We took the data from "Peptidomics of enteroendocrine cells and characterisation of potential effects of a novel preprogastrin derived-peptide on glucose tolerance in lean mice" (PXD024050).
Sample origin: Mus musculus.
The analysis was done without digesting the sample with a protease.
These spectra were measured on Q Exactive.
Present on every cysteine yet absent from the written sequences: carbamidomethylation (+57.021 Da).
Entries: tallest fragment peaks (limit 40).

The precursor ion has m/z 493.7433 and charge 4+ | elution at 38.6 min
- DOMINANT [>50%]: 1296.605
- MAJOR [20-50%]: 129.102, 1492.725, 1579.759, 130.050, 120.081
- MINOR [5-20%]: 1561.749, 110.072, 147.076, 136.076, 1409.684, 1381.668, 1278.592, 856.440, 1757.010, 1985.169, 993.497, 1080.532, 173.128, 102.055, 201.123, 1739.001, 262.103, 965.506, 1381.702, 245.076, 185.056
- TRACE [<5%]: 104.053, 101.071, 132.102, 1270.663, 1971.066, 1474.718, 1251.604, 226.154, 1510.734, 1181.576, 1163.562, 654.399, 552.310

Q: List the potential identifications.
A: LRFQSSHHSTDITSLDQ [0.99]

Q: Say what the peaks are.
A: {"101.071": "imm Q", "110.072": "imm H", "120.081": "imm F", "130.050": "y1-NH3", "147.076": "y1", "173.128": "internal SL-CO", "201.123": "internal SL", "245.076": "y2-NH3", "262.103": "y2", "856.440": "b7", "965.506": "a8", "993.497": "b8", "1080.532": "b9", "1163.562": "b10-H2O", "1181.576": "b10", "1278.592": "b11-H2O", "1296.605": "b11", "1381.702": "a12", "1409.684": "b12", "1492.725": "b13-H2O", "1510.734": "b13", "1579.759": "b14-H2O"}